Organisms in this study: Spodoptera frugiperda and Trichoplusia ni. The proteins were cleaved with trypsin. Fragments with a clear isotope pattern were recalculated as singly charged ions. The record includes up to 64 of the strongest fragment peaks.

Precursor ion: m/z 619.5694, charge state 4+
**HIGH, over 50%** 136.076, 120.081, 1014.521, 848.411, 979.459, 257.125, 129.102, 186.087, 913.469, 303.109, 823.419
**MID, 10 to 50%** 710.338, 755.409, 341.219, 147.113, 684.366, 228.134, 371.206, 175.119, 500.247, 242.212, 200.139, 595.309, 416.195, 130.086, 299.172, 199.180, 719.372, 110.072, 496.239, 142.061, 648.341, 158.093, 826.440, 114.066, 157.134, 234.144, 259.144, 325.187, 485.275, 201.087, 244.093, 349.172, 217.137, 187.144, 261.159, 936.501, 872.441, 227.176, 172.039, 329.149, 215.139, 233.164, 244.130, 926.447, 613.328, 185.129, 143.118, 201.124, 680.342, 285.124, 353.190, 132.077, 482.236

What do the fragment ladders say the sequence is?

The precursor ion at m/z 619.5694 carries charge 4+, so its neutral mass is 2474.248 Da.

From the C-terminus, the y series, with water plus one proton (19.018) as its origin:
y1 147.113: +128.095 = K
y2 234.144: +87.031 = S
y3 371.206: +137.062 = H
y4 500.247: +129.041 = E
y5 613.328: +113.081 = L/I
y6 684.366: +71.038 = A
y7 755.409: +71.043 = A
y8 826.440: +71.031 = A
y9 913.469: +87.029 = S
y10 1014.521: +101.052 = T
Step from the final y ion to the whole peptide (MH+): 1460.73 = residues left unassigned

The b ions, taken from the N-terminus, build up from a proton (1.007):
b2 244.130: +243.123 = a gap (could be D + K, or R + S, in either order)
b4 485.275: +241.145 = a gap (could be L/I + Q, in either order)
b5 648.341: +163.066 = Y
b6 719.372: +71.031 = A
b7 848.411: +129.039 = E
b8 979.459: +131.048 = M

From b 979.459, y 1014.521 and the neutral mass: 482.28 = residues left unassigned

From these steps alone: <243.123><241.145>YAEM<482.28>TSAAALEHSK. L = Leu or Ile.

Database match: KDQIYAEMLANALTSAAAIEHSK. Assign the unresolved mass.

KD accounts for the 243.123 gap (calc. 243.122).
QI accounts for the 241.145 gap (calc. 241.143).
LANAL accounts for the 482.28 gap (calc. 482.285).
Calculated mass 2474.248 Da; observed 2474.248 Da.

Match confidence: firm, 99%
Marked peaks:
Y immonium	136.076
y10	1014.521
b7	848.411
b8	979.459
int. ANA	257.125
y1-H2O	129.102
int. AN	186.087
y9	913.469
y7	755.409
y1	147.113
y6	684.366
y3	371.206
y4	500.247
y5-H2O	595.309
b7-NH3++	416.195
y1-NH3	130.086
int. LAN	299.172
b6	719.372
H immonium	110.072
b5	648.341
int. AN-CO	158.093
y8	826.440
int. LA-CO	157.134
y2	234.144
b4	485.275
int. AE	201.087
int. DQ	244.093
int. LT-CO	187.144
int. LT	215.139
b2	244.130
y5	613.328
int. LA	185.129
y3-H2O	353.190
y4-H2O	482.236